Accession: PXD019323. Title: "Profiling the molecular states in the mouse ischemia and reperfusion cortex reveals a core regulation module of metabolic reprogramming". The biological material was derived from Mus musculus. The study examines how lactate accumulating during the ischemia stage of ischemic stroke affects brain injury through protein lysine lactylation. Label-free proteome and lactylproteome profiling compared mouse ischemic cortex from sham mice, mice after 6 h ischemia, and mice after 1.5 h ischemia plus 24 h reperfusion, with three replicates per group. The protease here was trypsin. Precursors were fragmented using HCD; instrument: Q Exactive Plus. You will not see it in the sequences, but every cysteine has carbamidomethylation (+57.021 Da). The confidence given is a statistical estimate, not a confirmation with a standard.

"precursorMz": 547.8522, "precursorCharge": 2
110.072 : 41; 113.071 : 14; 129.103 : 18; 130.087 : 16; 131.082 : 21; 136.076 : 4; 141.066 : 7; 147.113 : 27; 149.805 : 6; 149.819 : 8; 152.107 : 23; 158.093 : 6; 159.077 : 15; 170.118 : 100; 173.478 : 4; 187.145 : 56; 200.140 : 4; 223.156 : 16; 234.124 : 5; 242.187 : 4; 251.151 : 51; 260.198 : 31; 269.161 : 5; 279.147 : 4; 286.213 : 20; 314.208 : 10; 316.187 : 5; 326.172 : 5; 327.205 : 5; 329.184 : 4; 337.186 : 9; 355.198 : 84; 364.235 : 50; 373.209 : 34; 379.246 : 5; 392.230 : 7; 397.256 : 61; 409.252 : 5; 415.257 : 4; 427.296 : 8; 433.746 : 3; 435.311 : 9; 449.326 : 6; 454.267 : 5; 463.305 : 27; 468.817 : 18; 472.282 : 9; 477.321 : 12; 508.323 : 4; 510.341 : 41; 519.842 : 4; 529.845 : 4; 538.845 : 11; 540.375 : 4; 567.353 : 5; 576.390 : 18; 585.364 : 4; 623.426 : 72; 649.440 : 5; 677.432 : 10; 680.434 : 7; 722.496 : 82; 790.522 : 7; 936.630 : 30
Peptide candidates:
1) GTK[+86.0368]VILHLK - highly likely
Formula: C51H91N13O13
Explained intensity: 72%
Bond coverage: 7 of 8
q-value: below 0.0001
Neutral mass: 1093.690 Da
Peaks accounted for: 147.113 y1; 260.198 y2; 397.256 y3; 510.341 y4; 623.426 y5; 722.496 y6; 936.630 y7; 468.817 y7^2; 159.077 b2; 373.209 b3; 472.282 b4; 585.364 b5; 129.103 y1-H2O; 130.087 y1-NH3; 242.187 y2-H2O; 379.246 y3-H2O; 141.066 b2-H2O; 355.198 b3-H2O; 454.267 b4-H2O; 567.353 b5-H2O; 680.434 b6-H2O; 409.252 b7-H2O^2; 131.082 a2; 538.845 parent-H2O^2; 223.156 internal-LH-CO; 251.151 internal-LH; 286.213 internal-K[+86.0368]V-CO; 314.208 internal-K[+86.0368]V; 316.187 internal-TK[+86.0368]; 364.235 internal-ILH; 415.257 internal-TK[+86.0368]V; 427.296 internal-K[+86.0368]VI; 463.305 internal-VILH; 477.321 internal-ILHL; 540.375 internal-K[+86.0368]VIL; 110.072 imm. H